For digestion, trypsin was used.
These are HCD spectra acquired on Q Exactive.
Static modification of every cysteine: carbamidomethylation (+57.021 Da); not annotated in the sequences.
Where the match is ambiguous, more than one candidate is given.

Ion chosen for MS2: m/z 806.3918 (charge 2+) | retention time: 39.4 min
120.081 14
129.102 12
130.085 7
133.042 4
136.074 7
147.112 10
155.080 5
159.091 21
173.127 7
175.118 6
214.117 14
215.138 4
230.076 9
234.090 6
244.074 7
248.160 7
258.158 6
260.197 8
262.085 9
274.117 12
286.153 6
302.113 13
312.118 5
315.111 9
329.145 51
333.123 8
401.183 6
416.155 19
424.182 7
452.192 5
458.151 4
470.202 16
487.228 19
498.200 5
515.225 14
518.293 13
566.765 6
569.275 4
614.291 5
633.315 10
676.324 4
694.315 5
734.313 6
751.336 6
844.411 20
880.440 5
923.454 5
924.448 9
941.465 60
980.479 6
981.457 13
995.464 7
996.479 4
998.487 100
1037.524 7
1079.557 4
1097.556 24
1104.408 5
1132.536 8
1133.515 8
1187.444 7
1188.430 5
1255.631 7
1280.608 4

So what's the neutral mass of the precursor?
Subtract 1.00728 from the m/z and multiply the result by 2: 1610.769 Da.

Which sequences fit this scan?
VNDWVGPPNDNGVTK
Match confidence: almost certain
Alternatives: none

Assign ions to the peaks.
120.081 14 ?
129.102 12 y1-H2O
130.085 7 y1-NH3
133.042 4 ?
136.074 7 ?
147.112 10 y1
155.080 5 internal GP
159.091 21 Imm-W
173.127 7 ?
175.118 6 ?
214.117 14 b2
215.138 4 ?
230.076 9 internal ND
234.090 6 ?
244.074 7 ?
248.160 7 y2
258.158 6 internal WV-CO
260.197 8 ?
262.085 9 ?
274.117 12 internal DW-CO
286.153 6 internal WV
302.113 13 internal DW
312.118 5 b3-NH3
315.111 9 ?
329.145 51 b3
333.123 8 ?
401.183 6 internal DWV
416.155 19 internal NDW
424.182 7 internal PPND
452.192 5 ?
458.151 4 ?
470.202 16 ?
487.228 19 a4
498.200 5 b4-NH3
515.225 14 b4
518.293 13 y5
566.765 6 ?
569.275 4 ?
614.291 5 b5
633.315 10 y6
676.324 4 ?
694.315 5 ?
734.313 6 ?
751.336 6 b7-NH3
844.411 20 y8
880.440 5 ?
923.454 5 y9-H2O
924.448 9 y9-NH3
941.465 60 y9
980.479 6 y10-H2O
981.457 13 y10-NH3
995.464 7 ?
996.479 4 ?
998.487 100 y10
1037.524 7 ?
1079.557 4 ?
1097.556 24 y11
1104.408 5 ?
1132.536 8 ?
1133.515 8 ?
1187.444 7 ?
1188.430 5 ?
1255.631 7 ?
1280.608 4 ?